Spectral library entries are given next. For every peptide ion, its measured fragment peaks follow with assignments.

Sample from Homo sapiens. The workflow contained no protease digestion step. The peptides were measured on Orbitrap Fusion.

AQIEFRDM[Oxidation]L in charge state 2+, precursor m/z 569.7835
> 155.082 (22)
> 166.050 (72)
> 172.108 (26) a(2)
> 183.077 (253) b(2)-NH3
> 197.129 (33)
> 200.104 (409) b(2)
> 215.139 (25) y(2)-CH4SO
> 243.135 (24) int(IE)
> 287.151 (19)
> 313.188 (26) b(3)
> 402.178 (19)
> 469.243 (19)
> 486.267 (38) y(4)-CH4SO
> 493.259 (33)
> 525.258 (35) y(8)-H2O(2+)
> 546.303 (20) int(IEFR)
> 550.267 (57) y(4)
> 584.249 (19)
> 633.337 (362) y(5)-CH4SO
> 649.295 (25)
> 661.331 (41)
> 695.281 (27)
> 697.335 (314) y(5)
> 713.293 (35)
> 744.370 (88)
> 761.393 (21)
> 762.380 (575) y(6)-CH4SO
> 772.364 (37)
> 792.376 (20)
> 805.387 (28)
> 808.369 (87) y(6)-H2O
> 826.378 (506) y(6)
> 858.435 (19)
> 875.463 (999) y(7)-CH4SO
> 921.457 (19) y(7)-H2O
> 924.438 (25)
> 939.463 (610) y(7)
> 986.497 (155)
> 1039.502 (71)
> 1050.493 (100) y(8)-NH3
Estimated confidence: 99%